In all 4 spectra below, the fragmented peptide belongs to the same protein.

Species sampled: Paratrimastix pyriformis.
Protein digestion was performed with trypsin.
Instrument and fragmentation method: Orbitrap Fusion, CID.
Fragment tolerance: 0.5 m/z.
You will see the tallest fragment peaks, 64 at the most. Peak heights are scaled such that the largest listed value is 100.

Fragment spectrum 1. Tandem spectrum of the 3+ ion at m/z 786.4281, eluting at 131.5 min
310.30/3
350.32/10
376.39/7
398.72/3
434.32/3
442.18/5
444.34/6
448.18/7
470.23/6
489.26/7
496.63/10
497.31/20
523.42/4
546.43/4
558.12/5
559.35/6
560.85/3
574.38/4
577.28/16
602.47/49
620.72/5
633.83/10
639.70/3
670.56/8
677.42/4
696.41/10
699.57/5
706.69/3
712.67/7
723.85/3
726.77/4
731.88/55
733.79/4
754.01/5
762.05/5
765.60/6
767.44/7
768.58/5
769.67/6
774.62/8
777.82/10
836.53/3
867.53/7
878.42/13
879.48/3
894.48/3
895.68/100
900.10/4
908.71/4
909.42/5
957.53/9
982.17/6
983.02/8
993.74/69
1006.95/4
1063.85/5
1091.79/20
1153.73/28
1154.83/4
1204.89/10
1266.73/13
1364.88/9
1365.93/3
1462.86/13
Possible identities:
  [+229.1629]-MQLPPVPVLC[+57.0215]PEAHDVLGR [almost certain]
Assignments: {"350.32": "b4++", "444.34": "y4", "489.26": "b2", "497.31": "y9++", "559.35": "y5", "574.38": "a3", "577.28": "y10++", "602.47": "b3", "633.83": "y11++", "696.41": "y6", "699.57": "b4", "731.88": "y13++ or b11++", "767.44": "y7", "768.58": "y7 isotope", "895.68": "b6", "900.10": "b14++", "957.53": "b15++", "993.74": "y9", "1091.79": "b8", "1153.73": "y10", "1154.83": "y10 isotope", "1204.89": "b9", "1266.73": "y11", "1364.88": "b10", "1462.86": "y13"}

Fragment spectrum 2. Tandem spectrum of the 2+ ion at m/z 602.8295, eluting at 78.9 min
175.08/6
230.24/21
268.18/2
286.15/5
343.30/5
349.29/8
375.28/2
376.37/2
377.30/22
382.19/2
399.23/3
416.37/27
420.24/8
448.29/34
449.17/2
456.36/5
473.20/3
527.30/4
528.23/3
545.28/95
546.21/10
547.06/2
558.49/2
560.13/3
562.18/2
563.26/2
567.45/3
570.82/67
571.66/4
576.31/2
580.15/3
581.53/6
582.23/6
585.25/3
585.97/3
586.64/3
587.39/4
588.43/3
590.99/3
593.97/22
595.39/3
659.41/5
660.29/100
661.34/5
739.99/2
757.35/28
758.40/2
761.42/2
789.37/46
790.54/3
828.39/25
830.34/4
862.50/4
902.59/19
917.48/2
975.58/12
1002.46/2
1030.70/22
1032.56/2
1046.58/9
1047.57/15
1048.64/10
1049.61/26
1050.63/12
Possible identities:
  [+229.1629]-FAPDELQR [almost certain]
Assignments: {"175.08": "y1", "286.15": "y2-NH3", "349.29": "a1", "377.30": "b1", "399.23": "y3-NH3", "416.37": "y3", "420.24": "a2", "448.29": "b2", "449.17": "b2 isotope", "545.28": "y4 or b3", "593.97": "p-H2O++", "660.29": "y5", "661.34": "y5 isotope", "757.35": "y6", "758.40": "y6 isotope", "761.42": "a5", "789.37": "b5", "790.54": "b5 isotope", "828.39": "y7", "902.59": "b6", "1030.70": "b7"}

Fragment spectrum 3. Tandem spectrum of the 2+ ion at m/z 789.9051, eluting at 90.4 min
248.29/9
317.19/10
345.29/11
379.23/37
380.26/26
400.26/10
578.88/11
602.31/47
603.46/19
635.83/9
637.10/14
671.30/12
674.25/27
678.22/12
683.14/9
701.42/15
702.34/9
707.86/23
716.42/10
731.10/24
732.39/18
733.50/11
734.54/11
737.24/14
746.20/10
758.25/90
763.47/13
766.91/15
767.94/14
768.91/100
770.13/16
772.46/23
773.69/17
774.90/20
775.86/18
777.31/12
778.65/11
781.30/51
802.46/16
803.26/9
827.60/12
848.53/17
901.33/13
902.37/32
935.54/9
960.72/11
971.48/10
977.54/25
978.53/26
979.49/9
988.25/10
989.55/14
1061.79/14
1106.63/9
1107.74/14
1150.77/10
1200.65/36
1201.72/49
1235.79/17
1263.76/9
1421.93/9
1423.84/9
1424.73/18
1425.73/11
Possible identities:
  [+229.1629]-SLGDEAVSPDGFR [almost certain]
Assignments: {"317.19": "b1", "379.23": "y3", "602.31": "b4", "603.46": "b4 isotope", "678.22": "y6", "777.31": "y7", "781.30": "p-H2O++", "802.46": "b6", "803.26": "b6 isotope", "848.53": "y8", "977.54": "y9", "1200.65": "b10"}

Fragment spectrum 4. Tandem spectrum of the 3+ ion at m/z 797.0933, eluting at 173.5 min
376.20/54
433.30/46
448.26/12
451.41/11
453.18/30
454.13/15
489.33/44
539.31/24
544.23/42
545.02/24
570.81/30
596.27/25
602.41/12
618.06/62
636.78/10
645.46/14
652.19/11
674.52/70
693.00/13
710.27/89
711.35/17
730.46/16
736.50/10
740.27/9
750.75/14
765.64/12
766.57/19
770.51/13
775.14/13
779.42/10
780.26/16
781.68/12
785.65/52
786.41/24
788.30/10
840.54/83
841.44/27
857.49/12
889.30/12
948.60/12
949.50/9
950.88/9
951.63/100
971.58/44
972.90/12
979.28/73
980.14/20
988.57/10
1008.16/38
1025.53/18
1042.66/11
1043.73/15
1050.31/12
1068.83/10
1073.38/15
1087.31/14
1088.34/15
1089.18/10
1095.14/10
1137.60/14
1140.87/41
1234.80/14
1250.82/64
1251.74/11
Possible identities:
  [+229.1629]-ILADQMDAFLANFNYGK[+229.1629] [almost certain]
Assignments: {"376.20": "y1", "433.30": "y2", "544.23": "b8++", "596.27": "y3", "618.06": "b9++", "652.19": "y9++", "674.52": "b10++", "710.27": "y4", "711.35": "y4 isotope", "770.51": "b5", "840.54": "b13++", "857.49": "y5", "971.58": "y6", "979.28": "b15++", "1025.53": "y7-NH3", "1042.66": "y7", "1087.31": "b8"}

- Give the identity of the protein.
  E3 ubiquitin-protein ligase (PAPYR_5673, A0ABQ8UGX6).